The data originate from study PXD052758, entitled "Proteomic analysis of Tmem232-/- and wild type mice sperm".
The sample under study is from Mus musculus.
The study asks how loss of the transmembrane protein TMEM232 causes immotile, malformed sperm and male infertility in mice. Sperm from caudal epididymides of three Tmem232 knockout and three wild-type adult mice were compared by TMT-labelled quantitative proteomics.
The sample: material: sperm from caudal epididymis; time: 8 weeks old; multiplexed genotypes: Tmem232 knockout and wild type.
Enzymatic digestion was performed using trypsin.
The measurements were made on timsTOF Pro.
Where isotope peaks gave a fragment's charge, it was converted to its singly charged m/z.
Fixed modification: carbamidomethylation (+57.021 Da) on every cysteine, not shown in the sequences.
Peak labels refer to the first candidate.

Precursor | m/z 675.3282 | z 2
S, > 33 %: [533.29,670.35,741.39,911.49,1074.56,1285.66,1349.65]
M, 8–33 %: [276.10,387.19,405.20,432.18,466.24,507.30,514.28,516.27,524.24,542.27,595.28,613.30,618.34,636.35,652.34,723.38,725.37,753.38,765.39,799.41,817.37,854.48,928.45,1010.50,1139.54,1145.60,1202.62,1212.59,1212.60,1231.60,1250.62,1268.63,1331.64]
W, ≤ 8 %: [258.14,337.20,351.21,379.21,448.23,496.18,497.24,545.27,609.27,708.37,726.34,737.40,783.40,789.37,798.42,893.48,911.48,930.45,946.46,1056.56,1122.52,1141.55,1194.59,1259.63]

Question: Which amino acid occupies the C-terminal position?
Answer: Lysine (K)

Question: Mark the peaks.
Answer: y2-H2O = 258.14, b3 = 276.10, internal AHK = 337.20, internal GLAH = 379.21, y3-H2O = 387.19, y3 = 405.20, internal AHKE = 466.24, b5 = 496.18, y4-NH3 = 516.27, y4 = 533.29, b6-CH4SO = 545.27, b6 = 609.27, y5-H2O = 652.34, y5 = 670.35, y6-H2O = 723.38, y6 = 741.39, a8 = 789.37, b8 = 817.37, y7 = 854.48, y8-H2O = 893.48, y8 = 911.49, b10-CH4SO = 1010.50, y9-H2O = 1056.56, y9 = 1074.56, y10 = 1145.60, y11 = 1202.62, p = 1349.65

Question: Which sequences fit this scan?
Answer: M[Oxidation]GAYGLAHKEEK
Reliability: confident
Alternative assignments: nothing close

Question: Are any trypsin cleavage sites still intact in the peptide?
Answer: 1: after K9.

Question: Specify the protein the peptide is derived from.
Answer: Epididymal-specific lipocalin-5 (Lcn5, A2AJB7), residues 53 to 64.